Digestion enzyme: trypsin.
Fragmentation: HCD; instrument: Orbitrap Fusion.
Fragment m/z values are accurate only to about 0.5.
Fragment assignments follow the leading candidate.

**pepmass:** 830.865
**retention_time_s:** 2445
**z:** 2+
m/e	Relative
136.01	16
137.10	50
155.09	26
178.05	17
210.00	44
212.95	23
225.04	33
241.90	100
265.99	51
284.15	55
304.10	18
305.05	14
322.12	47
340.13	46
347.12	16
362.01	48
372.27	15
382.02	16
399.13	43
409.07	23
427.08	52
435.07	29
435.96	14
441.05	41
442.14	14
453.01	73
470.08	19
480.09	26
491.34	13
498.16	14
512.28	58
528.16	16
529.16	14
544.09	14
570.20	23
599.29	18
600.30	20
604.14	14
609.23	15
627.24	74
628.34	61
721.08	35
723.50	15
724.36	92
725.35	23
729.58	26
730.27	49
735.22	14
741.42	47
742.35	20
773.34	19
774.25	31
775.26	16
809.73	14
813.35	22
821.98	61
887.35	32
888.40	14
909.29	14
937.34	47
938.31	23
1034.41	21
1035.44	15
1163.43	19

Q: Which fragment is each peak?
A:
* 155.09 = y1 +K[+8.0142]
* 284.15 = y2 +E
* 399.13 = y3 +D
* 512.28 = y4 +I
* 724.36 = y6 +PD
* 887.35 = y7 +Y
* 1163.43 = y9 +EF
* 730.27 = y12(2+) +HSA
* 773.34 = y13(2+) +S
* 340.13 = b3 +DSH
* 427.08 = b4 +S
* 498.16 = b5 +A
* 774.25 = b7 +EF
* 937.34 = b8 +Y
* 137.10 = y1-H2O
* 322.12 = b3-H2O
* 409.07 = b4-H2O
* 480.09 = b5-H2O
* 470.08 = a5
* 599.29 = a6
* 609.23 = b6-H2O or y5-H2O
* 627.24 = y5 or b6
* 1034.41 = b9 or y8
* 821.98 = precursor-H2O(2+)
* 136.01 = immonium Y
* 725.35 = y6 13C
* 775.26 = b7 13C
* 888.40 = y7 13C
* 938.31 = b8 13C

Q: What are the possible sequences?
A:
#1 DSHSAEFYPDIDEK[+8.0142] (0.99)